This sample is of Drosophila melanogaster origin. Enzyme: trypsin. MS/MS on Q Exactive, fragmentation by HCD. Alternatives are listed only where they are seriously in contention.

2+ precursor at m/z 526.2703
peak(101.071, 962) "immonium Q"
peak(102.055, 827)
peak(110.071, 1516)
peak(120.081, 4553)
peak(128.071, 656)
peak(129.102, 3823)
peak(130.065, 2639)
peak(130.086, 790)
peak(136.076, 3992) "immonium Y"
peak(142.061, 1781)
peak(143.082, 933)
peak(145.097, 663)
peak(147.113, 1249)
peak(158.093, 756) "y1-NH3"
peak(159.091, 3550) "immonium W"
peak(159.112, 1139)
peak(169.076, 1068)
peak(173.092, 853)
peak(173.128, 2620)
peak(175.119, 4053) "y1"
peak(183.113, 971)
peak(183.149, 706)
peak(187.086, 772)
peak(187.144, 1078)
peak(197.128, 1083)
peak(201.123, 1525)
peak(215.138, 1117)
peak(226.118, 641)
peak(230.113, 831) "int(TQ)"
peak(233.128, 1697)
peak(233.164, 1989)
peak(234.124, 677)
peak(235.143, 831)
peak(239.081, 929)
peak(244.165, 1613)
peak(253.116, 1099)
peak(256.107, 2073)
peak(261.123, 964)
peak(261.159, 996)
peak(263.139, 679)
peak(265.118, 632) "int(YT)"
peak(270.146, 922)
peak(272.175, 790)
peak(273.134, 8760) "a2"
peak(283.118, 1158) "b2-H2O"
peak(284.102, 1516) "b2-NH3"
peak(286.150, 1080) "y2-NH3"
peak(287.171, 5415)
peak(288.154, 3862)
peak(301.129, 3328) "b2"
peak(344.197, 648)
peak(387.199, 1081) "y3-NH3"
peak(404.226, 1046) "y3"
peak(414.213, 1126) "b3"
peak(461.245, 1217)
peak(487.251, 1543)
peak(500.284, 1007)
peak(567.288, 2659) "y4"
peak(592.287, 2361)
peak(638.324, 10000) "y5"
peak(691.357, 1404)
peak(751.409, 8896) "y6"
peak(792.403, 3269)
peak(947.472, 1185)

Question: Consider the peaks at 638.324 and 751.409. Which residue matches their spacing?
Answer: It works out to 113.085, which fits leucine or isoleucine (L/I) (residue mass 113.084).

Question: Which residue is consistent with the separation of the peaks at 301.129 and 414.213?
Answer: The two peaks differ by 113.084; this matches leucine or isoleucine (L/I), residue mass 113.084.

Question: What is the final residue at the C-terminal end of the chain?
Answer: Arginine, i.e. R.

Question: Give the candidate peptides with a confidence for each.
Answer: NWIAYTQR
Certainty: 99%